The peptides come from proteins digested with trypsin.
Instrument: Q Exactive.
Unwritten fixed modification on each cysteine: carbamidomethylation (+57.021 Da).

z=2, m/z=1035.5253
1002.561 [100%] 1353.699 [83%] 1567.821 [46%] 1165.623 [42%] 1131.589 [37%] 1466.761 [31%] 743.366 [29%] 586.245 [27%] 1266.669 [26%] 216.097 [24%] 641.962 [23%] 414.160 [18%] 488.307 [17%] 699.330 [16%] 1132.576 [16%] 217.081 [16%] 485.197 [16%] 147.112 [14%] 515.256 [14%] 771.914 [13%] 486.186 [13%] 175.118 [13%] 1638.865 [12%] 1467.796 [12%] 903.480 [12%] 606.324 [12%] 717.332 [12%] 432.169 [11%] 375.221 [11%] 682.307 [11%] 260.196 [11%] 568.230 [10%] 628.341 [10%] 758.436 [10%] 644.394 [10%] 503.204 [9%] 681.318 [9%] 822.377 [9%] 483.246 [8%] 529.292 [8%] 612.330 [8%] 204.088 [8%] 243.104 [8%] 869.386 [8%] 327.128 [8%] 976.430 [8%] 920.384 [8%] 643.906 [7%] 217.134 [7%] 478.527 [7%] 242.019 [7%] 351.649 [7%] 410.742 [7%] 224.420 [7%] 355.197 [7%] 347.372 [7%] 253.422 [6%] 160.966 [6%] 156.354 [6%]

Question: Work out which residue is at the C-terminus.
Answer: Lysine (K)

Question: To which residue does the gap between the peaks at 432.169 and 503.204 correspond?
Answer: The residue mass of alanine (A) is 71.037, which matches the gap of 71.035.

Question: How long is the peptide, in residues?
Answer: Its length is 19 residues.

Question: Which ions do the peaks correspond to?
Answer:
ion	m/z
y1	147.112
y2	260.196
y3	375.221
y4	488.307
y6	644.394
y7	758.436
y9	1002.561
y10	1165.623
y11	1266.669
y12	1353.699
y13	1466.761
y14	1567.821
y15	1638.865
b2	217.081
b4	432.169
b5	503.204
b7	717.332
b4-H2O	414.160
b5-H2O	485.197
b5-NH3	486.186
b6-H2O	586.245
b7-H2O	699.330
internal NT	216.097
internal PFNGV	515.256
internal PFNGVI	628.341

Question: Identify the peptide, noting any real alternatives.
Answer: SENTATLSTYPFNGVIDLK
Confidence: 99%